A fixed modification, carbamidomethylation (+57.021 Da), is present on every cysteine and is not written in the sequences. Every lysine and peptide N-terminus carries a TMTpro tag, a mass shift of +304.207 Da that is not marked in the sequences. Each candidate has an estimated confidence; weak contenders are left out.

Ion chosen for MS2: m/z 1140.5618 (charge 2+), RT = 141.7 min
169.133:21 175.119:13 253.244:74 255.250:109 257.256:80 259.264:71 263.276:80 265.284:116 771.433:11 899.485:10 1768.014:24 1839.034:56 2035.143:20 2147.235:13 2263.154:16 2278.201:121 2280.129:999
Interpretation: GYFVQPTVFSNVTDDMR
Confidence: 0.60
Other possibilities: something else 0.40
Peak identities:
175.12	y1
771.43	b4
899.49	b5
2280.13	p

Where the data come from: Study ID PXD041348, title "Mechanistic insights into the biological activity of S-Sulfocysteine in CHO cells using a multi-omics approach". Taxon: Cricetulus griseus. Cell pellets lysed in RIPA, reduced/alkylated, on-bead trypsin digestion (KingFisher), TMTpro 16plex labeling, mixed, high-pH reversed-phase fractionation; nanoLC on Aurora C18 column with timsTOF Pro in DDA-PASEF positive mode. Recorded for this sample: run type: fraction series; strain: CHO-K1 GS; material: cells; extract: tryptic peptides, high pH reversed-phase fraction; fraction: fraction 3. Digested with trypsin. Tandem mass spectra were obtained on timsTOF Pro.